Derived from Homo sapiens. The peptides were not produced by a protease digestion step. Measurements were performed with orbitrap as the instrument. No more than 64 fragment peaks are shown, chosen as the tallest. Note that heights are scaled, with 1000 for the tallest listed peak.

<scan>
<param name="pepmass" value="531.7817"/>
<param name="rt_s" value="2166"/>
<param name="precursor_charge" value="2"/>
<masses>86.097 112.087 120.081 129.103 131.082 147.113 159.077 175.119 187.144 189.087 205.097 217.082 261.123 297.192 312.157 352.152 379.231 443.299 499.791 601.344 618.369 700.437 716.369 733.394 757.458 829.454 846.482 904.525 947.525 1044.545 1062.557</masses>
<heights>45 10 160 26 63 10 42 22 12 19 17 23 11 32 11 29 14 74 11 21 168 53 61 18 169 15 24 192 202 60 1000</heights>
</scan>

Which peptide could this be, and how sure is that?
DTIDSLRSR
Posterior probability: 99%

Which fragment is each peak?
Imm-L/I: 86.097
Imm-R-NH3: 112.087
y1: 175.119
a2: 189.087
b2: 217.082
b3-H2O: 312.157
y5-NH3: 601.344
y5: 618.369
y6-NH3: 716.369
y6: 733.394
y7-NH3: 829.454
y7: 846.482
y8: 947.525
precursor: 1062.557
Another precursor seems to contribute: SAFGGSLPAKK, 2+, precursor 531.80. Ions: y1 147.113, b2 159.077, y4 443.299, y7 700.437, y8 757.458, y9 904.525